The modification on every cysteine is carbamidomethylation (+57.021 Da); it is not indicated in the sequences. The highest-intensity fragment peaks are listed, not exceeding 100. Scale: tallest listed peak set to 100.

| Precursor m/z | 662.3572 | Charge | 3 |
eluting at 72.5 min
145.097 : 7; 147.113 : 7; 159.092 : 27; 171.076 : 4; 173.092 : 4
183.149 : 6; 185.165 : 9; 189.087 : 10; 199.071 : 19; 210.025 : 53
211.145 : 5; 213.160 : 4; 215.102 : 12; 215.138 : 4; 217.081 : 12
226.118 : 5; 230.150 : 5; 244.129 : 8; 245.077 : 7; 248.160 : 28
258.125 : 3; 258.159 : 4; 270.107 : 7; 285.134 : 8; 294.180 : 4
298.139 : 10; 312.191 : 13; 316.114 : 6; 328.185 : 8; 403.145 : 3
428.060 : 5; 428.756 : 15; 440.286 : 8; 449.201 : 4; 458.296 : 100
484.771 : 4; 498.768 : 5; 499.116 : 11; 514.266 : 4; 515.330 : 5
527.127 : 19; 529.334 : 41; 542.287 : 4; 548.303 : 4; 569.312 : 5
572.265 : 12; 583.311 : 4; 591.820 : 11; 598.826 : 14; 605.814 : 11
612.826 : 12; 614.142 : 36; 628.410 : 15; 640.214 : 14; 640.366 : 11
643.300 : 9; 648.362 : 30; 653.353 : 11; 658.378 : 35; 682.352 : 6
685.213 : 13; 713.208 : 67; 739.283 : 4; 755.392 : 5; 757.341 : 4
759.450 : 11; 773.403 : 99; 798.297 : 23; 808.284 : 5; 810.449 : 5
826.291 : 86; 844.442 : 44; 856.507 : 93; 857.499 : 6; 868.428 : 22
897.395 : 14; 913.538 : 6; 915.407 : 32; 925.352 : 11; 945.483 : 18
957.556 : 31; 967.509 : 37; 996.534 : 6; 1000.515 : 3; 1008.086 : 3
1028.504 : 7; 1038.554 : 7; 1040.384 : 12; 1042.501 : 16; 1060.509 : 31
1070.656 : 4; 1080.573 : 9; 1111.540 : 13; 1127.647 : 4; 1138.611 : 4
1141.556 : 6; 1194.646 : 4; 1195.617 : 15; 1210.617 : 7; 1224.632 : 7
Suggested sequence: HFGMVAGGTGITPMLQVIR (0.99)
PTMs: none
Error: +5.6 ppm
Intensity explained: 18%
Bonds covered: 11 of 18
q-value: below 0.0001
From protein: NADH-cytochrome b5 reductase (SMACR_08879, A0A8S9A0G8)
Residues: 175-193
Observed mass: 1984.050 Da
Order not fixed by the main ion series: H1-F2, G3-V5, Q16-R19
Peak identities: 285.134 b2 | 428.756 y7²⁺ | 449.201 b10-H2O²⁺ | 515.330 y4 | 572.265 b5 | 628.410 y5 | 643.300 b6 | 757.341 b8 | 759.450 y6 | 856.507 y7 | 897.395 b10-H2O | 915.407 b10 | 957.556 y8 | 1028.504 b11 | 1070.656 y9 | 1111.540 b12-H2O | 1127.647 y10

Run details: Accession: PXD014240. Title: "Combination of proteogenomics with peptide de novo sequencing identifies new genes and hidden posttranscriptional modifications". Species: Sordaria macrospora. The sample: strain: R19027 (wild type); genotype: wild type; genome: PRJNA391581; material: mycelium; time: 7 days; medium: BMM liquid medium; method: trypsin digestion, pH 8. Peptides were produced with trypsin as the protease.